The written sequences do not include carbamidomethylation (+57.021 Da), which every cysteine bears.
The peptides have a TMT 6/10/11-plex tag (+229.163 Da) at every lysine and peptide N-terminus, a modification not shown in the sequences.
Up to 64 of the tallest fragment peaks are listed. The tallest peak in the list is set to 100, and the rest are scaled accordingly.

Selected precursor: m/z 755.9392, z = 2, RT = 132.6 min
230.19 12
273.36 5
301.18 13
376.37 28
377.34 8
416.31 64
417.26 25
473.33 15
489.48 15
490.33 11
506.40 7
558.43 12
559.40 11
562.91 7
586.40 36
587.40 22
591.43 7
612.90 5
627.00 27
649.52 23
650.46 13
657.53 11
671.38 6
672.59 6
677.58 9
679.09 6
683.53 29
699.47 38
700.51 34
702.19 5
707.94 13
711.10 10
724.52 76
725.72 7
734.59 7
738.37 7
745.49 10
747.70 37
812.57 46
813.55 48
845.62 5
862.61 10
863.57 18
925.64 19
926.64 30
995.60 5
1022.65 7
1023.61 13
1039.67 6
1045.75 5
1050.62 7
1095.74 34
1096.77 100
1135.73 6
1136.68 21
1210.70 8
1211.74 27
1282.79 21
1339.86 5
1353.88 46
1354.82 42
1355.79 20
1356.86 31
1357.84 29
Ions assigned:
mz,ion
273.36,a_1
301.18,b_1
376.37,y_1
377.34,y_1 isotope
416.31,b_2
417.26,b_2 isotope
473.33,b_3
489.48,y_2
558.43,a_4
586.40,b_4
649.52,y_3
699.47,b_5
812.57,y_4
845.62,b_6-NH3
862.61,b_6
925.64,y_5
1022.65,b_7
1095.74,y_7
1135.73,b_8
1210.70,y_8
Best match: ADGLIYCLK 99%
Modified residues: only the fixed ones; Formula: C63[13C]8H117N13[15N]2O18S; Calculated monoisotopic mass: 1509.8631 Da; Bonds covered: 8 of 8; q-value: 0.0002; Observed mass: 1509.864 Da; Residues whose order the peaks leave open: none

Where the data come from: Derived from Homo sapiens. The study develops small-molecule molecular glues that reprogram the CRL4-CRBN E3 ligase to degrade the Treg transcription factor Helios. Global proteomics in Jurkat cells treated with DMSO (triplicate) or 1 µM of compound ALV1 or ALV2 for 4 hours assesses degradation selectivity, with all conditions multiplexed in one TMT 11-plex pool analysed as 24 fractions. Sample details: run type: fraction series; strain: Jurkat; material: cells; health: T-cell acute lymphoblastic leukemia cell line; time: 4 hours; tmt channels: vehicle (DMSO) x3, ALV1 1 µM, ALV2 1 µM; fraction: 16. Protease: trypsin. Instrument = Orbitrap Fusion Lumos; fragmentation = CID. Low-resolution MS/MS; allow 0.5 m/z on fragment masses.